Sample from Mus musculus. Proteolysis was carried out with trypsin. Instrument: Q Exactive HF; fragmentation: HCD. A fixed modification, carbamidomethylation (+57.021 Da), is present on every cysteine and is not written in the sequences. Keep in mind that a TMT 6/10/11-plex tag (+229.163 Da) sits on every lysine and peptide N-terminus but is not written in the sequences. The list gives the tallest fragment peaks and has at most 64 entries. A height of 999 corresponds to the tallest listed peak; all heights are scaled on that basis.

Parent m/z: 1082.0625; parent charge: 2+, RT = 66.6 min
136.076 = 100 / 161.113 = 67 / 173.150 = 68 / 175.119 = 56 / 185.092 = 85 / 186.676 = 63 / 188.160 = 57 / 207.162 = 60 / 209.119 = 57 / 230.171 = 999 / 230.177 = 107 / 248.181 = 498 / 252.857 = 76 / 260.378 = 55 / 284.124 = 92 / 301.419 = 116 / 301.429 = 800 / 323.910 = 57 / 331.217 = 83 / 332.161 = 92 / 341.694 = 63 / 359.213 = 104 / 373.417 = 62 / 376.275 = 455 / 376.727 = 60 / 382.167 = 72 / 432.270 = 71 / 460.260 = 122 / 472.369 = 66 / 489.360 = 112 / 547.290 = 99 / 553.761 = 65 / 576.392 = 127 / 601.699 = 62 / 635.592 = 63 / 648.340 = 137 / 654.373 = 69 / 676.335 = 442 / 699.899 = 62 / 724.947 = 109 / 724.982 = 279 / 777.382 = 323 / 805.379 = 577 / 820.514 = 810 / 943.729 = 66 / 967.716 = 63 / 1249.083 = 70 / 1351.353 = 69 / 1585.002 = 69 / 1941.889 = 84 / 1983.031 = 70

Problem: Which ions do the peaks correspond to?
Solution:
- 230.17: whole tag
- 284.12: int. PAD
- 331.22: a1
- 332.16: int. PFS
- 359.21: b1
- 376.28: y1
- 432.27: a2
- 460.26: b2
- 489.36: y2
- 547.29: b3
- 576.39: y3
- 648.34: a4
- 676.34: b4
- 777.38: a5
- 805.38: b5
- 820.51: y5

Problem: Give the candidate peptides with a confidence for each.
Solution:
* ETSEEPSAPADPFSLK (very strong)